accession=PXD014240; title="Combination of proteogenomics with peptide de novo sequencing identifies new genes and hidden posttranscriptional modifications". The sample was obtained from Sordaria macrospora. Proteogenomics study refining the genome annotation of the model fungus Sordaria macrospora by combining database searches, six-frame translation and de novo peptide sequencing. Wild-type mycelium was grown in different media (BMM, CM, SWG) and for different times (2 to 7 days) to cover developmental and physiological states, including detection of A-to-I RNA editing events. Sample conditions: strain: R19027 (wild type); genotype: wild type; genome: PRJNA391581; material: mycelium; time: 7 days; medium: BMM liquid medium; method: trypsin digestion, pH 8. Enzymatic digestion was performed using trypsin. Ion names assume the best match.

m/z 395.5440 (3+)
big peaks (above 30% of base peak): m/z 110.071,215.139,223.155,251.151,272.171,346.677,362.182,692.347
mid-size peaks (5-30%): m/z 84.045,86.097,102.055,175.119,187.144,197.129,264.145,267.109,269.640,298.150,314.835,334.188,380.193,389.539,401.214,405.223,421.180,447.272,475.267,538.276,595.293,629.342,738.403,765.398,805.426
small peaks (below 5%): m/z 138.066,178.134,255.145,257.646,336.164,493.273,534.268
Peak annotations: 175.12 [y1+]; 272.17 [y2+]; 401.21 [y3+]; 538.28 [y4+]; 269.64 [y4++]; 595.29 [y5+]; 298.15 [y5++]; 692.35 [y6+]; 346.68 [y6++]; 805.43 [y7+]; 314.84 [y8+++]; 380.19 [b3+]; 493.27 [b4+]; 255.15 [y2-NH3+]; 362.18 [b3-H2O+]; 475.27 [b4-H2O+]; 629.34 [b6-H2O+]; 102.06 [a1+]; 215.14 [a2+]; 389.54 [precursor-H2O+++]; 223.16 [int LH-CO]; 251.15 [int LH]; 267.11 [int HE]; 405.22 [int HLPG]; 421.18 [int PGHE]; 84.05 [E-H2O immonium]; 86.10 [L/I immonium]; 110.07 [H immonium]
Candidate: ELHLPGHEPR
Confidence: secure
Chemical formula: C52H81N17O15
Monoisotopic mass: 1183.6098 Da
Precursor mass error: +0.3 ppm
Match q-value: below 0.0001
Protein: AMP deaminase (SMACR_00470, A0A8S8ZX47)